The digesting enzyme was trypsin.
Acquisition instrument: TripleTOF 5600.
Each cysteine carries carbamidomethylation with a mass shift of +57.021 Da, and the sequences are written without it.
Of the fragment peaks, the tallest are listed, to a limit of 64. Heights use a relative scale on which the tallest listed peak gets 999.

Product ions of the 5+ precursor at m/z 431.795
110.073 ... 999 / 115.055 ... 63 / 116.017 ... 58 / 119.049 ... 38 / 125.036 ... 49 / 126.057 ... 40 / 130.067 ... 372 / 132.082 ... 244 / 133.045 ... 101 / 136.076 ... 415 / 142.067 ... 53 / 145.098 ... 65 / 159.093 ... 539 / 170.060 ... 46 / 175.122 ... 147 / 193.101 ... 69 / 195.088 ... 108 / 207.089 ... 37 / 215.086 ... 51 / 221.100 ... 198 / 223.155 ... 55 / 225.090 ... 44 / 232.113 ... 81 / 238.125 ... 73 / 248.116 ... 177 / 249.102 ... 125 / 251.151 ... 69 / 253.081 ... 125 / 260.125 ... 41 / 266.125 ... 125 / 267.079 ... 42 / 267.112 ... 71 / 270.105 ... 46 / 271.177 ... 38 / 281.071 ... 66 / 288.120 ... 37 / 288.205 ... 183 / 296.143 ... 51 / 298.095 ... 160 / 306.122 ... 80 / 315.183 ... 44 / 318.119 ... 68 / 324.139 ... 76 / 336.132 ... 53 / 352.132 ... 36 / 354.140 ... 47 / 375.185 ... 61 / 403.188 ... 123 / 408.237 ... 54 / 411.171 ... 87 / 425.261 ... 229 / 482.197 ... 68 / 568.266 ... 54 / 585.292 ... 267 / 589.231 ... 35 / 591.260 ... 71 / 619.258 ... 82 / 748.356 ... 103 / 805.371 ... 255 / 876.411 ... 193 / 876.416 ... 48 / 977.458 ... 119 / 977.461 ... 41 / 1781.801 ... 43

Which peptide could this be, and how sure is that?
NCVSEHGAHWTAGYCHLR
Match probability: 99%

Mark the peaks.
mz,ion
110.073,imm. H
133.045,imm. C(cam)
136.076,imm. Y
159.093,imm. W
175.122,y1+
195.088,int. HG
223.155,int. HL-CO
251.151,int. HL
266.125,int. HGA
271.177,y2-NH3+
288.205,y2+
298.095,int. CH
336.132,int. SEH-H2O
354.140,int. SEH
403.188,y6++
408.237,y3-NH3+
425.261,y3+
568.266,y4-NH3+
585.292,y4+
748.356,y5+
805.371,y6+
876.416,y7+
977.461,y8+
1781.801,y15+

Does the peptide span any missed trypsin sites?
No.

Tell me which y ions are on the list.
y1, y2, y3, y4, y5, y6, y7, y8 and y15.

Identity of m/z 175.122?
You are looking at y1+ at m/z 175.122, which corresponds to the last residue (R), charge 1+.

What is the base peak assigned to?
The ion observed at m/z 110.073 is imm. H. It represents the immonium ion of histidine.